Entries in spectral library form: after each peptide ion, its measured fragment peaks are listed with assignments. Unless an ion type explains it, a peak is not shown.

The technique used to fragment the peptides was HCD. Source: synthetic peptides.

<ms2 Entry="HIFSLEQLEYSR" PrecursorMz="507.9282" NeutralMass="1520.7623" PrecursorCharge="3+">
<mz>1097.567 968.519 924.440 907.418 906.432 855.435 837.427 795.399 778.374 777.394 727.377 709.366 699.385 667.341 649.329 598.335 580.324 570.340 554.257 536.246 485.250 484.764 467.240 454.212 428.221 425.214 398.219 398.202 389.198 380.212 364.192 334.174 299.671 290.665 268.626 262.151 258.108 251.150 243.134 240.098 223.155 215.139 175.119 136.076 110.071 102.055 101.071</mz>
<intensity>2 4 3 2 2 49 4 29 11 2 41 3 2 70 2 43 26 5 100 8 28 6 15 8 8 54 4 3 19 2 23 10 4 3 2 13 6 12 7 9 4 2 5 2 3 15 7</intensity>
<annotation>"b9" "b8" "y7" "y7-NH3" "y7-H2O" "b7" "b7-H2O" "y6" "y6-NH3" "y6-H2O" "b6" "b6-H2O" "a6" "y5" "y5-H2O" "b5" "b5-H2O" "a5" "y4" "y4-H2O" "b4" "b8++" "b4-H2O" "y7-NH3++" "b7++" "y3" "b3" "y6++" "y6-H2O++" "b3-H2O" "b6++" "y5++" "b5++" "b5-H2O++" "y4-H2O++" "y2" "internal EQ" "b2" "internal LE" "internal EQ-H2O" "a2" "internal LE-CO" "y1" "imm. Y" "imm. H" "imm. E" "imm. Q"</annotation>
</ms2>
Posterior probability: 99%